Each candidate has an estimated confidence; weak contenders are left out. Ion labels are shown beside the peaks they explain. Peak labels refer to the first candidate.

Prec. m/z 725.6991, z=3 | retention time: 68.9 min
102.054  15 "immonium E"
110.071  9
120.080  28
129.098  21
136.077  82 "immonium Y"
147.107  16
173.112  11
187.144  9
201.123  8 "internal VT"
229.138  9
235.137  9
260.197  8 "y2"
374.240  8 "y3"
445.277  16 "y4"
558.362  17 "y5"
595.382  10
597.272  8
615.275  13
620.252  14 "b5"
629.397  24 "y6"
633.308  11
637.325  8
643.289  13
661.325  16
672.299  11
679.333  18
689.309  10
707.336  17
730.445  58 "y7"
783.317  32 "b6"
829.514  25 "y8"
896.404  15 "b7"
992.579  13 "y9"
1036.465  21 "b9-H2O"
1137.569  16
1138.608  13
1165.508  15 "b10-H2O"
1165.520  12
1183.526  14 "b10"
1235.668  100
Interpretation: PTYEEYLGTEYVTAIANLK
Confidence: 99%
Matched intensity: 50% | Cleavages seen: 11 of 18 | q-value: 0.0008 | Measured neutral mass: 2174.075 Da | Residues the ladder does not order: P1-E5, G8-E10, L18-K19

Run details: Enzymatic digestion was performed using trypsin.